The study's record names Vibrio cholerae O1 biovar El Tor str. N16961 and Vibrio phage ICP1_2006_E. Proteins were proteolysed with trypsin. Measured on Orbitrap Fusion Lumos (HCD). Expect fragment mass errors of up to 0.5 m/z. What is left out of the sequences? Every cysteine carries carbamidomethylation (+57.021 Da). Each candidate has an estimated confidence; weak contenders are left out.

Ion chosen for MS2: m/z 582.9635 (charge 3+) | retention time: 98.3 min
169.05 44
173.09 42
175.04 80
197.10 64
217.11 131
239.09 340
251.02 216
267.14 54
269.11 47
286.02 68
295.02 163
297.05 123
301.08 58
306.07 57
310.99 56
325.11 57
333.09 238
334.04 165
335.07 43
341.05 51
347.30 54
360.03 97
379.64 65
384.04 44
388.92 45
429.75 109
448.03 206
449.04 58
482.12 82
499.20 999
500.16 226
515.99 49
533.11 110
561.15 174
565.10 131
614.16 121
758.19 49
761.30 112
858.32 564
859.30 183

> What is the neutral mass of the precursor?
1745.869 Da, where the mass equals 3 times (m/z − 1.00728).

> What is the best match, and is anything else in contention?
M(+15.99)WNIQSIPFDPVQR
Confidence: confident, 98%

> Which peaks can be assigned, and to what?
* 175.04 = y1
* 286.02 = y2-NH3
* 306.07 = a2
* 429.75 = y7++
* 448.03 = b3
* 449.04 = b3 13C
* 482.12 = y4-NH3
* 499.20 = y4
* 500.16 = y4 13C
* 561.15 = b4
* 614.16 = y5
* 758.19 = b6-H2O
* 761.30 = y6
* 858.32 = y7
* 859.30 = y7 13C

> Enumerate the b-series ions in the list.
b3 and b4.